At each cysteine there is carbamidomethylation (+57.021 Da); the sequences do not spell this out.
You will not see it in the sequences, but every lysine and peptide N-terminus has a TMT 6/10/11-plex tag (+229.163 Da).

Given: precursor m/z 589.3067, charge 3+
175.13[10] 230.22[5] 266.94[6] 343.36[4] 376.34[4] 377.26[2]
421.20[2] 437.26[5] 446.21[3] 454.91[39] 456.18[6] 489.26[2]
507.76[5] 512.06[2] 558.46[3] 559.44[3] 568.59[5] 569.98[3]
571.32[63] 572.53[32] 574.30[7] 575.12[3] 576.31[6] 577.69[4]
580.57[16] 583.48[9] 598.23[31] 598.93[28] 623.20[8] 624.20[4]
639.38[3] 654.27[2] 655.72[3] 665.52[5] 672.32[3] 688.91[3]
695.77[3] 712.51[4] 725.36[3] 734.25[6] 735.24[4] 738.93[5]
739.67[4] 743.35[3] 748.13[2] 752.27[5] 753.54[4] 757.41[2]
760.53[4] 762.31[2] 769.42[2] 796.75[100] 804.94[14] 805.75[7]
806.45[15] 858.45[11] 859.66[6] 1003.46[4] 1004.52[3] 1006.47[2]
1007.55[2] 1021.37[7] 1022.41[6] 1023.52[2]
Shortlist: {"LIDTADREWFDR": "very strong"}
Theoretical neutral mass: 1764.8998 Da; Protein match: Dynein heavy chain 1 (PAPYR_1981, A0ABQ8UXC6); Residues: 2614-2625; Residues the ladder does not order: none
Labelled peaks:
175.13 → y1
437.26 → y3
623.20 → y4
752.27 → y5
454.91 → y6++
598.23 → y9++
655.72 → y10++
343.36 → b1
571.32 → b3
672.32 → b4
743.35 → b5
858.45 → b6
507.76 → b7++
738.93 → b10++
796.75 → b11++
734.25 → y5-H2O
725.36 → b5-H2O
583.48 → parent-H2O+++
624.20 → y4 M+1

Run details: Organism(s): Paratrimastix pyriformis. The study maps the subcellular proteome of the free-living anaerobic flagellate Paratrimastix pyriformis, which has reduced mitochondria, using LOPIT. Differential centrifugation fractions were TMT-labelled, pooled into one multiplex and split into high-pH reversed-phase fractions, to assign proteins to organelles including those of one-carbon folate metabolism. Recorded for this sample: material: cells; tmt channels: differential centrifugation subcellular fractions (LOPIT). The enzyme used for digestion was trypsin. The fragmentation method was CID, and the measurements were made on Orbitrap Fusion. Low-resolution MS/MS; allow 0.5 m/z on fragment masses.